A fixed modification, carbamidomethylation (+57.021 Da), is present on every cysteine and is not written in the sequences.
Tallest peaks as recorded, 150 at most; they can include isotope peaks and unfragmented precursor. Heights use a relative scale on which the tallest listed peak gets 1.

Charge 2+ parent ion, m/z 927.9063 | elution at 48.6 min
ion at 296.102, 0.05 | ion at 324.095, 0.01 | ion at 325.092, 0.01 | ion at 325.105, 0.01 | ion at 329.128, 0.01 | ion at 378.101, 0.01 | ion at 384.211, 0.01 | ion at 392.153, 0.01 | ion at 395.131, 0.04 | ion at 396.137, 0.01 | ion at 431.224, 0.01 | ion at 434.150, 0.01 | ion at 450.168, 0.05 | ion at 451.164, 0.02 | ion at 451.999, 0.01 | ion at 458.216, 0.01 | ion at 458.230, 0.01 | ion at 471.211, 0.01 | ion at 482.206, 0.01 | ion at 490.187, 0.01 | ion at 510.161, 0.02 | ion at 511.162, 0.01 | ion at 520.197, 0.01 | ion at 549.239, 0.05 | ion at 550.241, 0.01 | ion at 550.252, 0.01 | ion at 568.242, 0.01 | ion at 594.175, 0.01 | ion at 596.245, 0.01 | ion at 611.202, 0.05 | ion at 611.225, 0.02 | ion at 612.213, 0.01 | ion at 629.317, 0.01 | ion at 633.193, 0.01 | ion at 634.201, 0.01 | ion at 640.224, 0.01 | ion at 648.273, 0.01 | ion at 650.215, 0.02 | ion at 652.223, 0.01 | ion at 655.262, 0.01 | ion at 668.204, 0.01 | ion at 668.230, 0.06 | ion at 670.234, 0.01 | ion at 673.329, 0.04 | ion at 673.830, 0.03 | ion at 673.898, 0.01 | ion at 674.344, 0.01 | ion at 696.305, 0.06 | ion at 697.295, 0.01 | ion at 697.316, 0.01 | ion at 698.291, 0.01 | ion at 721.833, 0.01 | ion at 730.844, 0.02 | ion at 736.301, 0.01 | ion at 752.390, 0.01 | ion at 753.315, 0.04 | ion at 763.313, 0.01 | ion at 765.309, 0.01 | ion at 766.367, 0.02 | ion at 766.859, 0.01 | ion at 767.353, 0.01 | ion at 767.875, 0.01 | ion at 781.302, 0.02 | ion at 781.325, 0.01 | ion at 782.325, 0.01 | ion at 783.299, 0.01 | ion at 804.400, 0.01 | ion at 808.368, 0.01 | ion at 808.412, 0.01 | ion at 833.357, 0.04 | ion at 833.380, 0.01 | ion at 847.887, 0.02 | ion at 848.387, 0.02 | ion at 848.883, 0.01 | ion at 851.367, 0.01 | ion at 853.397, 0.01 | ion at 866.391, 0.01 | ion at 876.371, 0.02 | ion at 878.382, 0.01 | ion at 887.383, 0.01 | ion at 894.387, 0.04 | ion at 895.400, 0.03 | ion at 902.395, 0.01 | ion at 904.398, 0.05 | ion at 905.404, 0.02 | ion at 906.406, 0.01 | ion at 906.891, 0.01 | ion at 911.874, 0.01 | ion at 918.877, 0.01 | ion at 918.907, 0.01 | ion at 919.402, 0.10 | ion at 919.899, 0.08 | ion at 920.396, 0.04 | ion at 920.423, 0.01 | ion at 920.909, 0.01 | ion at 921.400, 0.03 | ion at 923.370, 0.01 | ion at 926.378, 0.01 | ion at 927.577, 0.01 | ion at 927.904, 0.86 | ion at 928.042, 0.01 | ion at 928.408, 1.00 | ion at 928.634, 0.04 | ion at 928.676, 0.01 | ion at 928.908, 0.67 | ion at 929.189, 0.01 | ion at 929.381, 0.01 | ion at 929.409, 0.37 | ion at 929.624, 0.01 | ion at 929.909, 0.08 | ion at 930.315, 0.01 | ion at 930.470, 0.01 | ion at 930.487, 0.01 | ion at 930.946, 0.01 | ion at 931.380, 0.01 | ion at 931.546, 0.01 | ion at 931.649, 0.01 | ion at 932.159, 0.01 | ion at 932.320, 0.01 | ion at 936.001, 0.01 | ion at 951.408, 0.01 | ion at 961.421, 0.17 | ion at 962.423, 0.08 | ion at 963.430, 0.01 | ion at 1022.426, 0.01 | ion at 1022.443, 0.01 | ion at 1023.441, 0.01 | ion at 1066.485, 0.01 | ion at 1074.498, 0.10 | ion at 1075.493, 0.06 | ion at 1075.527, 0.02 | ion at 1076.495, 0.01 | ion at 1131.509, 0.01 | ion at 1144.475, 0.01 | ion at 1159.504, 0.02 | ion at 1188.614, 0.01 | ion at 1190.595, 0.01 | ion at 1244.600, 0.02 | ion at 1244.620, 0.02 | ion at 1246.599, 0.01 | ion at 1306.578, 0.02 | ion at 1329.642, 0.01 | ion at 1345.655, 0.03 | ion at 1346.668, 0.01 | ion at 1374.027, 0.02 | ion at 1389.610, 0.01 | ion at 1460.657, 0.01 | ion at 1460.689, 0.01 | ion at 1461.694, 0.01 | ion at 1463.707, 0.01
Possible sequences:
- CYADTGLLGAHFVCDR (confidence 0.99)
PTMs: only the fixed ones | Chemical formula: C79H119N23O25S2 | Mass error: -11.2 ppm | Intensity explained: 81% | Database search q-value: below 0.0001 | Precursor neutral mass: 1853.798 Da
Matched peaks:
  296.102 a(2)+
  324.095 b(2)+
  395.131 b(3)+
  396.137 b(3)+ M+1
  450.168 y(3)+
  510.161 b(4)+
  511.162 b(4)+ M+1
  549.239 y(4)+
  550.241 y(4)+ M+1
  611.202 b(5)+
  650.215 b(6)-H2O+
  668.230 b(6)+
  673.329 y(12)++
  673.830 y(12)++ M+1
  696.305 y(5)+
  721.833 y(13)-H2O++
  730.844 y(13)++
  753.315 a(7)+
  763.313 b(7)-H2O+
  766.367 y(14)++
  781.325 b(7)+
  782.325 b(7)+ M+1
  833.380 y(6)+
  847.887 y(15)++
  848.387 y(15)++ M+1
  848.883 y(15)++ M+2
  876.371 b(8)-H2O+
  887.383 y(7)-NH3+
  894.387 b(8)+
  904.398 y(7)+
  905.404 y(7)+ M+1
  906.406 y(7)+ M+2
  918.907 precursor-H2O++
  919.402 precursor-NH3++
  919.899 precursor-NH3++ M+1
  920.396 precursor-NH3++ M+2
  927.904 precursor++
  928.408 precursor++ M+1
  928.908 precursor++ M+2
  929.409 precursor++ M+3
  951.408 b(9)+
  961.421 y(8)+
  962.423 y(8)+ M+1
  963.430 y(8)+ M+2
  1022.443 b(10)+
  1023.441 b(10)+ M+1
  1074.498 y(9)+
  1075.493 y(9)+ M+1
  1076.495 y(9)+ M+2
  1131.509 a(11)+
  1159.504 b(11)+
  1244.620 y(11)+
  1306.578 b(12)+
  1345.655 y(12)+
  1346.668 y(12)+ M+1
  1460.689 y(13)+
  1461.694 y(13)+ M+1

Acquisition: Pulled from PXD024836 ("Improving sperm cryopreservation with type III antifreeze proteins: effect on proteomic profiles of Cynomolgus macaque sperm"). Sample details: organism: Macaca fascicularis; material: sperm. The protease used was trypsin. Spectra from timsTOF Pro.